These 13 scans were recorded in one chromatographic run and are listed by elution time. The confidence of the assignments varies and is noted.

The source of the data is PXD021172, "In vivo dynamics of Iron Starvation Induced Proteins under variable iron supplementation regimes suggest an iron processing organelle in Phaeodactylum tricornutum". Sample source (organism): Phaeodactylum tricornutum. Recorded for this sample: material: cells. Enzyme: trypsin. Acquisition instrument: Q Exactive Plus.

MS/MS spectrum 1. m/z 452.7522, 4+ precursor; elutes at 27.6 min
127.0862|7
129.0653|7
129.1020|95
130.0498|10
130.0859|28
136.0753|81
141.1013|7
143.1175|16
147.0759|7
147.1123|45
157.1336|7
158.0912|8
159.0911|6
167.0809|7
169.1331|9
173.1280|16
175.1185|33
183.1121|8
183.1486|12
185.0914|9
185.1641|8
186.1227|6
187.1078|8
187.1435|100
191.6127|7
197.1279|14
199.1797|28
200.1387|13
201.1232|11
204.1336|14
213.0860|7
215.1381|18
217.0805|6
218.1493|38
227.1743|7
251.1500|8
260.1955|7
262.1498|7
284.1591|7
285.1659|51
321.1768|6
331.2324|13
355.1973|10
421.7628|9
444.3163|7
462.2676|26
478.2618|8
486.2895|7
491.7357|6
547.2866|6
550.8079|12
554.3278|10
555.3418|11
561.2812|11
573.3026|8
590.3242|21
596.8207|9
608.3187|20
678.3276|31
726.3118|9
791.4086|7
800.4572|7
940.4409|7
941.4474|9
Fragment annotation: {"y_1-NH3+": 158.0912, "y_1+": 175.1185, "b_3++": 191.6127, "b_2+": 285.1659, "y_7++": 421.7628, "y_9++": 550.8079, "y_10++": 608.3187}
Rank 1: RQPPLDEETVLRPTR at M+1 - 90%
Chemical formula: C77H131N25O25; Calculated monoisotopic mass: 1805.9748 Da

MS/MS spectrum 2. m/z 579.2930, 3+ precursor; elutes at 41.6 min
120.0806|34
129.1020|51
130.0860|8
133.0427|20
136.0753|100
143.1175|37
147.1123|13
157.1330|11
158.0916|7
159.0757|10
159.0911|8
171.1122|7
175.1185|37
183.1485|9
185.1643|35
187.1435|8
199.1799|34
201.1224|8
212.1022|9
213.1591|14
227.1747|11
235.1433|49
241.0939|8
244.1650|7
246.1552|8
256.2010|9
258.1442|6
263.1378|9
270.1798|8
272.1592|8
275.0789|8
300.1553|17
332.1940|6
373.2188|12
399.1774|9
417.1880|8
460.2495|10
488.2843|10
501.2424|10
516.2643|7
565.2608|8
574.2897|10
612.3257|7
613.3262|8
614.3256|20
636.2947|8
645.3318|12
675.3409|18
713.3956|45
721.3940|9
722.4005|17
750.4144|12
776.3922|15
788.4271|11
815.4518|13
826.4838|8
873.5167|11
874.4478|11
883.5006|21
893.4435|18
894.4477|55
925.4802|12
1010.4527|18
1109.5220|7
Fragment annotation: {"imm(F)": 120.0806, "imm(Y)": 136.0753, "y_1-NH3+": 158.0916, "y_1+": 175.1185, "a_2+": 199.1799, "b_2+": 227.1747, "y_3+": 373.2188, "NFH internal": 399.1774, "y_4+": 460.2495, "b_4+": 488.2843, "y_5+": 574.2897, "y_6+": 645.3318, "y_9+": 1010.4527, "y_10+": 1109.5220}
Rank 1: ILNFHVSYDANSPTR at M+2 - 99%
Chemical formula: C77H116N22O24; Calculated monoisotopic mass: 1732.8533 Da

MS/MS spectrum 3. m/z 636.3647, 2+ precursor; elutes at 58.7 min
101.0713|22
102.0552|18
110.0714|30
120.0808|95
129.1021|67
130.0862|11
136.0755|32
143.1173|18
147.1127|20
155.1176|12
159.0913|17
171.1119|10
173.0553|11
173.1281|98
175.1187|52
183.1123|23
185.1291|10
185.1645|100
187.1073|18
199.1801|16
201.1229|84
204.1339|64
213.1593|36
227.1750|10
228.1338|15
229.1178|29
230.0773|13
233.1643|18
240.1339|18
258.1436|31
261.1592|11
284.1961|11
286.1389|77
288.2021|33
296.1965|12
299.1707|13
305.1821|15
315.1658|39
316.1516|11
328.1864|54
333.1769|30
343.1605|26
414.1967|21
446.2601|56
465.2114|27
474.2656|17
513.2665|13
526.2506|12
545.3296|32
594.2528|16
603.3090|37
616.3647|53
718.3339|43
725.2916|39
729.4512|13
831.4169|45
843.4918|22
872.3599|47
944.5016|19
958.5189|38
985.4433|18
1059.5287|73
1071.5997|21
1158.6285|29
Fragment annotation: {"y_1-H2O+": 129.1021, "y_1-NH3+": 130.0862, "y_1+": 147.1127, "a_2+": 173.1281, "b_2-H2O+": 183.1123, "b_2+": 201.1229, "LAV internal": 284.1961, "b_3-H2O+": 296.1965, "NLA internal": 299.1707, "y_2-H2O+": 315.1658, "y_2-NH3+": 316.1516, "y_2+": 333.1769, "LDN internal": 343.1605, "DNLA internal": 414.1967, "y_3+": 446.2601, "b_5-NH3+": 526.2506, "y_4+": 545.3296, "y_5+": 616.3647, "y_6+": 729.4512, "y_7+": 843.4918, "y_8+": 958.5189, "y_9+": 1071.5997, "y_10+": 1158.6285}
Rank 1: LSLDNLAVLE(cam)K - 75%

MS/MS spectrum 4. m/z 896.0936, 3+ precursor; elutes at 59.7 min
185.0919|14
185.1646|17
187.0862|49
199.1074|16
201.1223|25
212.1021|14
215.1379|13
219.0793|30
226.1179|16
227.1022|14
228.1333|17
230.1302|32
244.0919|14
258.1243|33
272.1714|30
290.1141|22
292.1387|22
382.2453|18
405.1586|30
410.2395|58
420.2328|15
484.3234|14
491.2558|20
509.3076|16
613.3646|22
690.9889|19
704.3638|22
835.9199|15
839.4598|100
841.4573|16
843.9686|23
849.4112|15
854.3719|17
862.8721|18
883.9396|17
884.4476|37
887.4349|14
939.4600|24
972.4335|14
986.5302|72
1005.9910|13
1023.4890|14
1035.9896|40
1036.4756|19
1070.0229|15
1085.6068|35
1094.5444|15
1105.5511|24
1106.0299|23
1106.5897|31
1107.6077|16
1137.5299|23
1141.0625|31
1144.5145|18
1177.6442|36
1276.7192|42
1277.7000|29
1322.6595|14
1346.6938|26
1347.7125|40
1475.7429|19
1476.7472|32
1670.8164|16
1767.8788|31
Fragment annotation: {"a_2+": 185.1646, "y_4+": 491.2558, "y_7+": 849.4112, "y_9+": 1023.4890, "y_10+": 1137.5299}
Rank 1: VLPSTWTSAAFAASSANSSC(cam)VVTNTR at M+1 - 45%; or VLPSTWTSAAFAASSAN(deam)SSC(cam)VVTNTR - 15%
Deamidation and a 13C precursor both add about 1 Da.

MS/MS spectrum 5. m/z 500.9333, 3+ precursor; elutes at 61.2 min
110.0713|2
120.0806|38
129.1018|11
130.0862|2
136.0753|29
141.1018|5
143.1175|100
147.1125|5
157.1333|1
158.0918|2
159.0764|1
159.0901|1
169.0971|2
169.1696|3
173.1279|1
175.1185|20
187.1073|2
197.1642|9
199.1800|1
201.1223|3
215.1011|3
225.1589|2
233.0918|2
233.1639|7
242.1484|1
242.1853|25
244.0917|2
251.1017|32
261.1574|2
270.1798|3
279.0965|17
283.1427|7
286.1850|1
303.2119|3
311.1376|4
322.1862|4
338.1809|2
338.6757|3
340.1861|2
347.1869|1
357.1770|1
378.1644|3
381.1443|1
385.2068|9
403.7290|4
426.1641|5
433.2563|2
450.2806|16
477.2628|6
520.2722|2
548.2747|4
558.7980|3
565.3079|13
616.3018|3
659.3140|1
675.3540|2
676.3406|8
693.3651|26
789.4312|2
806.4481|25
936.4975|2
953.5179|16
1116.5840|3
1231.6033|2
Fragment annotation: {"imm(F)": 120.0806, "imm(Y)": 136.0753, "a_1+": 143.1175, "y_1-NH3+": 158.0918, "y_1+": 175.1185, "VD-CO internal": 187.1073, "VD internal": 215.1011, "FL-CO internal": 233.1639, "LQ internal": 242.1484, "a_2+": 242.1853, "QD internal": 244.0917, "DY-CO internal": 251.1017, "FL internal": 261.1574, "b_2+": 270.1798, "DY internal": 279.0965, "YF-CO internal": 283.1427, "y_2-NH3+": 286.1850, "y_2+": 303.2119, "YF internal": 311.1376, "y_5-H2O++": 338.1809, "y_5-NH3++": 338.6757, "y_5++": 347.1869, "LQD internal": 357.1770, "VDY internal": 378.1644, "b_3+": 385.2068, "y_6++": 403.7290, "DYF internal": 426.1641, "y_3-NH3+": 433.2563, "y_3+": 450.2806, "y_7++": 477.2628, "a_4+": 520.2722, "b_4+": 548.2747, "y_8++": 558.7980, "y_4+": 565.3079, "y_9++": 616.3018, "y_5-H2O+": 675.3540, "y_5-NH3+": 676.3406, "y_5+": 693.3651, "y_6-NH3+": 789.4312, "y_6+": 806.4481, "y_7+": 953.5179, "y_8+": 1116.5840, "y_9+": 1231.6033}
Rank 1: (cam)-LVDYFLQDFKR - 75%

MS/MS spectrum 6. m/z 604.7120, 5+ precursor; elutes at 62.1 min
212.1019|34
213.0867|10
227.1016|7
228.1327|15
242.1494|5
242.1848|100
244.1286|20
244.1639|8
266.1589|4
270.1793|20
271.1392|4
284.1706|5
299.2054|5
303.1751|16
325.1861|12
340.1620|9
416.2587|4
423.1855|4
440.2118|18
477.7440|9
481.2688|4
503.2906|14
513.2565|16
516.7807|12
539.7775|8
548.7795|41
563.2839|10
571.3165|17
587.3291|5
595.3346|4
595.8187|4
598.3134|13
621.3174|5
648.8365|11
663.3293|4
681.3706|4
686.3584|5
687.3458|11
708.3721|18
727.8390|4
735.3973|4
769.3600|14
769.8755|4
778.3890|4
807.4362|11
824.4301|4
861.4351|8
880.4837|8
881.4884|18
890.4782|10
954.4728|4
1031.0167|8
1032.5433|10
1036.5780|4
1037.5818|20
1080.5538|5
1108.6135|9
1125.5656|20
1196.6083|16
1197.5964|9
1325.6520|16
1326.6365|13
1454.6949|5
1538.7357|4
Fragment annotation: {"VAA internal": 242.1494, "a_2+": 242.1848, "y_2-H2O+": 266.1589, "b_2+": 270.1793, "y_2+": 284.1706, "IPN internal": 325.1861, "PNLD internal": 440.2118, "y_8++": 477.7440, "b_4+": 481.2688, "y_9++": 513.2565, "y_10-CH4SO++": 516.7807, "y_10-H2O++": 539.7775, "y_10++": 548.7795, "y_5+": 571.3165, "y_11++": 598.3134, "y_12++": 648.8365, "y_6+": 708.3721, "y_14-NH3++": 769.3600, "y_7+": 807.4362, "y_8-CH4SO+": 890.4782, "y_8+": 954.4728}
Rank 1: (cam)-VIPNLDVFRPADAEETVAAM(ox)VHSVTHK - 35%

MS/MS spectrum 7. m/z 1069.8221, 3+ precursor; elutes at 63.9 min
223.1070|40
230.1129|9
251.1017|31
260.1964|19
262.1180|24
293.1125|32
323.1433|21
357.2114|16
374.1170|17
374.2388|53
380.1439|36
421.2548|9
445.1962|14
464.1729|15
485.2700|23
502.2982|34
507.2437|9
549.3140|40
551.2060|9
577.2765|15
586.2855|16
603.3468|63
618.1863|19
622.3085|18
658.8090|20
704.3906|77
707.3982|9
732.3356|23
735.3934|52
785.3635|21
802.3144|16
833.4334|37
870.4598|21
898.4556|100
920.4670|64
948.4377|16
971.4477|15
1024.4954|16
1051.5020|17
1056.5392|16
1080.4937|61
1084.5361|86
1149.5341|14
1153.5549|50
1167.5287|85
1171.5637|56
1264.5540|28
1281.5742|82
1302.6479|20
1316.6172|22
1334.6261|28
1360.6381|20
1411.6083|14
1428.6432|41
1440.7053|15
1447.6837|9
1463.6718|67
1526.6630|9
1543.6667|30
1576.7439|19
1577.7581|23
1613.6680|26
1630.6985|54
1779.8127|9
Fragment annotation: {"SY-CO internal": 223.1070, "TQ internal": 230.1129, "SY internal": 251.1017, "y_2+": 260.1964, "FN internal": 262.1180, "YE internal": 293.1125, "GHQ internal": 323.1433, "y_3-NH3+": 357.2114, "y_3+": 374.2388, "SYE internal": 380.1439, "b_4+": 421.2548, "y_4-NH3+": 485.2700, "y_4+": 502.2982, "b_5+": 549.3140, "b_9-H2O++": 577.2765, "b_9++": 586.2855, "y_5+": 603.3468, "b_10-H2O++": 658.8090, "y_6+": 704.3906, "a_6+": 707.3982, "b_11++": 732.3356, "b_6+": 735.3934, "y_7+": 833.4334, "a_7+": 870.4598, "b_7+": 898.4556, "y_8+": 920.4670, "a_8+": 1056.5392, "y_9+": 1080.4937, "b_8+": 1084.5361, "b_9-H2O+": 1153.5549, "y_10+": 1167.5287, "b_9+": 1171.5637, "y_11-NH3+": 1264.5540, "y_11+": 1281.5742, "b_10-H2O+": 1316.6172, "b_10+": 1334.6261, "y_12-NH3+": 1411.6083, "y_12+": 1428.6432, "b_11+": 1463.6718, "y_13+": 1543.6667, "b_12+": 1576.7439, "b_12+ iso1": 1577.7581, "y_14-NH3+": 1613.6680, "y_14+": 1630.6985}
Rank 1: ILGHQWYWSYEISDFNSC(cam)SETTQNLK at M+1 - 99%
Chemical formula: C144H204N36O46S; Calculated monoisotopic mass: 3205.4451 Da

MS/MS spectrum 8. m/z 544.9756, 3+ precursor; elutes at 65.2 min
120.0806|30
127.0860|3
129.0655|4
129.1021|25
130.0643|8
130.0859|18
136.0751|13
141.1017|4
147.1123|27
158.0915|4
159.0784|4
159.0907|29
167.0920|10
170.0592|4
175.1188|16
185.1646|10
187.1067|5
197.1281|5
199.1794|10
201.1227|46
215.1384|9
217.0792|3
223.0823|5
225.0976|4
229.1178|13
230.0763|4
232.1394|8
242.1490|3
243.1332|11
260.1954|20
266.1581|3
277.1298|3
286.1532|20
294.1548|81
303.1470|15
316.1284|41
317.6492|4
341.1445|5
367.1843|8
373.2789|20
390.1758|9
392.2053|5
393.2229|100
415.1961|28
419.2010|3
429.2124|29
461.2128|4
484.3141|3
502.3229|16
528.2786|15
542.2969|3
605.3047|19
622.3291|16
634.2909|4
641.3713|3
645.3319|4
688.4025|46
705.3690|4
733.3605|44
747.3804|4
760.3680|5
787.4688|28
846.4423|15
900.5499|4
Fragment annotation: {"a_1+": 129.1021, "y_1-NH3+": 130.0859, "y_1+": 147.1123, "imm(W)": 159.0907, "VP internal": 197.1281, "EL-CO internal": 215.1384, "QL internal": 242.1490, "EL internal": 243.1332, "y_2+": 260.1954, "a_2+": 266.1581, "VW internal": 286.1532, "b_2+": 294.1548, "WE internal": 316.1284, "PDQ internal": 341.1445, "b_6++": 367.1843, "y_3+": 373.2789, "b_3+": 393.2229, "VWE internal": 415.1961, "WEL internal": 429.2124, "y_4-H2O+": 484.3141, "y_4+": 502.3229, "LVWE internal": 528.2786, "WELI internal": 542.2969, "b_5+": 605.3047, "y_5+": 688.4025, "a_6+": 705.3690, "b_6+": 733.3605, "y_6+": 787.4688, "b_7+": 846.4423, "y_7+": 900.5499}
Rank 1: (cam)-VHVPDQLVWELIK - 55%; or VH(cam)VPDQLVWELIK - 20%
Positional isomers that this scan does not fully resolve.

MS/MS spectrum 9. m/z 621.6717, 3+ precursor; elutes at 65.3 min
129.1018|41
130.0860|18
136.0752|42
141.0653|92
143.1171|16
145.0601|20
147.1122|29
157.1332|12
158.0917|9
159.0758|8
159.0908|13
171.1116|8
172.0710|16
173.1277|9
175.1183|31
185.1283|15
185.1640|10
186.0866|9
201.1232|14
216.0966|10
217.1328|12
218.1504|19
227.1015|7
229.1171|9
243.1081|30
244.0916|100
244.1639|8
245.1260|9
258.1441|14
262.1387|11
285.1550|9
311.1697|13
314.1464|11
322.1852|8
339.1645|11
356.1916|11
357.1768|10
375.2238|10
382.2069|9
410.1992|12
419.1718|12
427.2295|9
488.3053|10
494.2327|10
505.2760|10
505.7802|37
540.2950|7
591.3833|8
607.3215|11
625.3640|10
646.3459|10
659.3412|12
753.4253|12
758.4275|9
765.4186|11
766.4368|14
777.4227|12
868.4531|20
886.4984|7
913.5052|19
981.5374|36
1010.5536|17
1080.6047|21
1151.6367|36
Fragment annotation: {"y_1-H2O+": 129.1018, "y_1-NH3+": 130.0860, "y_1+": 147.1122, "a_2+": 216.0966, "GNA internal": 243.1081, "b_2+": 244.0916, "y_2+": 262.1387, "LGN internal": 285.1550, "b_3-H2O+": 339.1645, "LGNA internal": 356.1916, "b_3+": 357.1768, "y_3+": 375.2238, "y_4+": 488.3053, "LDQH internal": 494.2327, "y_5+": 625.3640, "y_6+": 753.4253, "y_7+": 868.4531, "y_8+": 981.5374, "y_9+": 1080.6047, "y_10+": 1151.6367}
Rank 1: (cam)-ADLGNALAVLDQHLLDK - 55%; or AD(cam)LGNALAVLDQHLLDK - 20%
Positional isomers that this scan does not fully resolve.

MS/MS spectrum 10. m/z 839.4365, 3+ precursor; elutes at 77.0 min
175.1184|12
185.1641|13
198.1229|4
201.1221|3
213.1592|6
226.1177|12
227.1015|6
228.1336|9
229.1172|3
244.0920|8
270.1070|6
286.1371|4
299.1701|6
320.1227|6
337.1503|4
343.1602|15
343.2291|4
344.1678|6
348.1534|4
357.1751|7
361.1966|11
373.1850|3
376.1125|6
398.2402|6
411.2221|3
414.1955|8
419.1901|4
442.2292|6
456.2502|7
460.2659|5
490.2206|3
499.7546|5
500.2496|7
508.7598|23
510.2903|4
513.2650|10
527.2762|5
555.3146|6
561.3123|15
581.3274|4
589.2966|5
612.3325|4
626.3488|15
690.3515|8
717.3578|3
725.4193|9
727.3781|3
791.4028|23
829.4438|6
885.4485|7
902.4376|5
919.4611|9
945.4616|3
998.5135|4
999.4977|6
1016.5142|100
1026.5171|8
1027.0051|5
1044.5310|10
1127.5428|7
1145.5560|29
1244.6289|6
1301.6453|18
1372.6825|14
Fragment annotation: {"y_1+": 175.1184, "a_2+": 185.1641, "PQ-CO internal": 198.1229, "TV internal": 201.1221, "b_2+": 213.1592, "PQ internal": 226.1177, "EP internal": 227.1015, "GAV internal": 228.1336, "LD internal": 229.1172, "DGA internal": 244.0920, "LDG internal": 286.1371, "GAVA internal": 299.1701, "FDG internal": 320.1227, "DGAV internal": 343.1602, "y_2-NH3+": 344.1678, "LDGA internal": 357.1751, "y_2+": 361.1966, "VFDG internal": 419.1901, "y_3+": 460.2659, "y_8-H2O++": 499.7546, "y_8-NH3++": 500.2496, "y_8++": 508.7598, "b_6+": 555.3146, "y_4+": 561.3123, "b_7+": 626.3488, "y_5+": 690.3515, "b_8+": 725.4193, "y_13-H2O++": 727.3781, "y_6+": 791.4028, "y_7-NH3+": 902.4376, "y_7+": 919.4611, "y_8+": 1016.5142, "b_11-H2O+": 1026.5171, "b_11+": 1044.5310, "y_9-H2O+": 1127.5428, "y_9+": 1145.5560, "y_10+": 1244.6289, "y_11+": 1301.6453, "y_12+": 1372.6825}
Rank 1: VLDGAVAVFDGVAGVEPQTETVWR at M+1 - 99%
Chemical formula: C113H175N29O36; Calculated monoisotopic mass: 2514.2755 Da

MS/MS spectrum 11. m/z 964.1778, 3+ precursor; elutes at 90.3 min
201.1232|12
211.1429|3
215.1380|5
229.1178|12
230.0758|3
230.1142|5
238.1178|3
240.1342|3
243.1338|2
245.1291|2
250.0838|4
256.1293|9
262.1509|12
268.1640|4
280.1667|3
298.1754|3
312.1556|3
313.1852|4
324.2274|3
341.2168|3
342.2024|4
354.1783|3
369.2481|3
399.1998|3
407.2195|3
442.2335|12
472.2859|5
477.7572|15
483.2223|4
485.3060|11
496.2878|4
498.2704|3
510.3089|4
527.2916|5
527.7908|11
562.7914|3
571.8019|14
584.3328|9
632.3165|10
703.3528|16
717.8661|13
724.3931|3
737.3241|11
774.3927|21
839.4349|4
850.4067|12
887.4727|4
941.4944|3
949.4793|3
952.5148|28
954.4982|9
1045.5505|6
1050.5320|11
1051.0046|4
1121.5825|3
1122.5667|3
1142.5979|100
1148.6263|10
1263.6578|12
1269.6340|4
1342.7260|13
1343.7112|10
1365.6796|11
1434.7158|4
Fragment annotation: {"IS internal": 201.1232, "b_2+": 211.1429, "TL internal": 215.1380, "DL internal": 229.1178, "DN internal": 230.0758, "PGT-H2O internal": 238.1178, "PGT internal": 256.1293, "IPG internal": 268.1640, "SIP-H2O internal": 280.1667, "SIP internal": 298.1754, "DPV internal": 312.1556, "b_3+": 324.2274, "y_4+": 472.2859, "PLWV internal": 496.2878, "b_4+": 510.3089, "y_11-H2O++": 562.7914, "y_11++": 571.8019, "y_5+": 632.3165, "y_6+": 703.3528, "b_6+": 724.3931, "y_7+": 774.3927, "y_8+": 887.4727, "b_8+": 952.5148, "y_10+": 1045.5505, "y_11+": 1142.5979, "b_10+": 1148.6263, "b_11+": 1263.6578, "y_13+": 1342.7260, "b_13+": 1434.7158}
Rank 1: LPLWVDLDPVDNGISIPGTLAAC(cam)PVTR at M+1 - 99%
Chemical formula: C130H209N33O39S; Calculated monoisotopic mass: 2888.5106 Da

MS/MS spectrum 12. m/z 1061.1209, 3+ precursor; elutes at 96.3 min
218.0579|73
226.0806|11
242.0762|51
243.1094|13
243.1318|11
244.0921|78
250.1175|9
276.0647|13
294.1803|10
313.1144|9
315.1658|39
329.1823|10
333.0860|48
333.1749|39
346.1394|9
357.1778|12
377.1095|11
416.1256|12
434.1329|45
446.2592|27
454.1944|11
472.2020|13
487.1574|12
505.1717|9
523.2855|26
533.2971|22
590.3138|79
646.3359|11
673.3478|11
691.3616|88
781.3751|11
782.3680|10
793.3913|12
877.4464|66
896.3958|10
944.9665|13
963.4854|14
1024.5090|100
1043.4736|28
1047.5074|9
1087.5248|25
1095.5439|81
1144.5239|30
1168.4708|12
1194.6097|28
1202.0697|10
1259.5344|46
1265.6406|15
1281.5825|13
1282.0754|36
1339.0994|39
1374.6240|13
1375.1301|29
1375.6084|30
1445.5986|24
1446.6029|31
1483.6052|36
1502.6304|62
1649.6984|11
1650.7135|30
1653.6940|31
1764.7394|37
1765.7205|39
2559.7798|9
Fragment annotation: {"b_2+": 218.0579, "LE internal": 243.1318, "C(cam)D internal": 276.0647, "y_3-H2O+": 315.1658, "b_3+": 333.0860, "y_3+": 333.1749, "C(cam)DT internal": 377.1095, "b_4-H2O+": 416.1256, "b_4+": 434.1329, "y_4+": 446.2592, "b_5-H2O+": 487.1574, "b_5+": 505.1717, "y_5+": 533.2971, "y_6+": 590.3138, "y_7-H2O+": 673.3478, "y_7+": 691.3616, "y_8+": 877.4464, "y_9+": 1024.5090, "y_10+": 1095.5439, "y_21++": 1144.5239, "y_11+": 1194.6097, "y_12+": 1265.6406, "y_23++": 1281.5825, "y_23++ iso1": 1282.0754, "y_24++": 1339.0994, "y_25++": 1374.6240, "y_25++ iso1": 1375.1301}
Rank 1: GC(cam)DTADC(cam)NDDAVH(cam)ALDEAVAFWTGSLEGK - 20%; or GC(cam)DTADC(cam)NDDAVHALD(cam)EAVAFWTGSLEGK - 15%; or GC(cam)DTADC(cam)NDDAVHALDE(cam)AVAFWTGSLEGK - 15%; or GC(cam)DTADC(cam)ND(cam)DAVHALDEAVAFWTGSLEGK - 10%
Positional isomers that this scan does not fully resolve.

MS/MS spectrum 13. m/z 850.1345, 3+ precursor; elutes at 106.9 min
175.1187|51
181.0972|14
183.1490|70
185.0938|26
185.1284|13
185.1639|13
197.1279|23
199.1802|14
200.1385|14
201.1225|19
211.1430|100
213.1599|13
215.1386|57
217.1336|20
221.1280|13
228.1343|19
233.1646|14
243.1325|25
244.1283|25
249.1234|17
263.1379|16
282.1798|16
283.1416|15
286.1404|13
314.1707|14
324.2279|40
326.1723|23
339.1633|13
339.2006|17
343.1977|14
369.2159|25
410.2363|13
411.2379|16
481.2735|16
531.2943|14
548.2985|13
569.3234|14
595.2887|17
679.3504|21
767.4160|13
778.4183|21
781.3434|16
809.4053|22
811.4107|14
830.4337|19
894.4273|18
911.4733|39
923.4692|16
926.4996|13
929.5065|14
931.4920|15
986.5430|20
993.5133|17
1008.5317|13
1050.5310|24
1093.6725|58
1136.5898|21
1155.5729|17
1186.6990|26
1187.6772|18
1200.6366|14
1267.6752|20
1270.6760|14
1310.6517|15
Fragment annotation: {"y_1+": 175.1187, "a_2+": 215.1386, "b_2+": 243.1325, "y_5+": 595.2887, "y_6+": 781.3434, "y_7-CH4SO+": 830.4337, "y_7+": 894.4273, "y_8-CH4SO+": 929.5065, "y_8+": 993.5133, "y_9+": 1050.5310, "y_11+": 1310.6517}
Rank 1: EIPAGGLVQLLFFIGVLE(cam)SSVM(ox)R - 40%